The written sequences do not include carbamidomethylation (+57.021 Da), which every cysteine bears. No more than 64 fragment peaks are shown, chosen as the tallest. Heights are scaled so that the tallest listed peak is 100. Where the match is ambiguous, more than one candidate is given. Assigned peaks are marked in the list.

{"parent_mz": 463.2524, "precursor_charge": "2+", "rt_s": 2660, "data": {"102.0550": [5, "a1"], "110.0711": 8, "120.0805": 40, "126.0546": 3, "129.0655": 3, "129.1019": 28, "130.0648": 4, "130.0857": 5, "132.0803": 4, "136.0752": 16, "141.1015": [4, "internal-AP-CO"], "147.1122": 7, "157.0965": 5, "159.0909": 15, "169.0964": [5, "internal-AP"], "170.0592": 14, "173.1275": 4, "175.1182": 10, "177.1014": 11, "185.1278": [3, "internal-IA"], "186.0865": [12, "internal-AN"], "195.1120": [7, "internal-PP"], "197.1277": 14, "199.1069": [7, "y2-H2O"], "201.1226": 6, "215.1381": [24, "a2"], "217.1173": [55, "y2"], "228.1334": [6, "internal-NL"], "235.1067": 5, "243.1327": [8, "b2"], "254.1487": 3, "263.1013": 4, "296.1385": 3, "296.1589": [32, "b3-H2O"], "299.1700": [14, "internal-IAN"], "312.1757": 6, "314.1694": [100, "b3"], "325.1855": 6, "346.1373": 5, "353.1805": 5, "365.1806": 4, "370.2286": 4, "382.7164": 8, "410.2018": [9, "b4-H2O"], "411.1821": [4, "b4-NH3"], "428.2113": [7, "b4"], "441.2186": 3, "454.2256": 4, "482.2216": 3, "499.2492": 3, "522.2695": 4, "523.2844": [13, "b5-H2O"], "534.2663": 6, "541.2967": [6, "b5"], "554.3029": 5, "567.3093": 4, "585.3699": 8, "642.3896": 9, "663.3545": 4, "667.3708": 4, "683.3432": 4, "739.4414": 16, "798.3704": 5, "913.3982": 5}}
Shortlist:
- EIANLAPPT, 98%
Modified residues: none | Formula: C41H68N10O14 | Bonds covered: 5 of 8 | Precursor neutral mass: 924.490 Da | Cleavage: one end was not made by the enzyme | Residues the ladder does not order: E1-I2, A6-P7, P8-T9

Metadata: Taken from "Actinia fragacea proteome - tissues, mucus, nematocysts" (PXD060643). Organism: Actinia fragacea. Conditions of this sample: extract: SDT buffer protein extract, trypsin digest. The proteins had been digested by trypsin. Acquired on Q Exactive HF with HCD.